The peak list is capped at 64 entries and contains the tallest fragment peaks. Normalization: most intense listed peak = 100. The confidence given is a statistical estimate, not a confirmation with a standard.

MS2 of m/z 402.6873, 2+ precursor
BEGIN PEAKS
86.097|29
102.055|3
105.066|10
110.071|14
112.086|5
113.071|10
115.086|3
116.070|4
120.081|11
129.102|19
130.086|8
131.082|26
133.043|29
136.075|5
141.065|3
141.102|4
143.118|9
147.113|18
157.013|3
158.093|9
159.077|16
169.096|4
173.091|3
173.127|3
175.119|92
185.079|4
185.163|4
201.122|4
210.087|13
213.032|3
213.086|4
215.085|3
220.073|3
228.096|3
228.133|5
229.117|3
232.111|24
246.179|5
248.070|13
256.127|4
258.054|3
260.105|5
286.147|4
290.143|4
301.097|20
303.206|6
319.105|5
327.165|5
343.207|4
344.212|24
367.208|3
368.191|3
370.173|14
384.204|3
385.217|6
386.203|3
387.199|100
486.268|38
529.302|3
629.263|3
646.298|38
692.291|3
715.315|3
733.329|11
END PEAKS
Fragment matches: 112.086 [Imm-R-NH3] | 131.082 [a2] | 133.043 [Imm-C(cam)] | 141.065 [b2-H2O] | 158.093 [y1-NH3] | 159.077 [b2] | 175.119 [y1] | 213.086 [PD internal] | 220.073 [SC[Carbamidomethyl]-CO internal] | 232.111 [C[Carbamidomethyl]V-CO internal] | 248.070 [SC[Carbamidomethyl] internal] | 260.105 [C[Carbamidomethyl]V internal] | 290.143 [y2] | 301.097 [b3-H2O] | 319.105 [b3] | 370.173 [y3-NH3] | 387.199 [y3] | 486.268 [y4] | 646.298 [y5] | 715.315 [y6-H2O] | 733.329 [y6]
Hits:
1. ASC[Carbamidomethyl]VPDR - confident
PTMs: carbamidomethylation on C3; Molecular formula: C31H53N11O12S; Backbone bonds with an ion: 6 of 6; Precursor neutral mass: 803.360 Da; Order taken from the database: none

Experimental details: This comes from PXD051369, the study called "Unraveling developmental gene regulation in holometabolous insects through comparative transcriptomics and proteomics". Sample species: Bombyx mori. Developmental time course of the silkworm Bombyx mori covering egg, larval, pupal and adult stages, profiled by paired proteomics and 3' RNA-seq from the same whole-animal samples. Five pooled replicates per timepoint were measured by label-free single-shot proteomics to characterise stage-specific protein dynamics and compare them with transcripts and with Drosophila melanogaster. Sample details: material: whole animal; time: egg, freshly laid (white); stage: egg. The protein sample was treated with trypsin for digestion. The measurements used Orbitrap Exploris 480 as the mass spectrometer and HCD for fragmentation.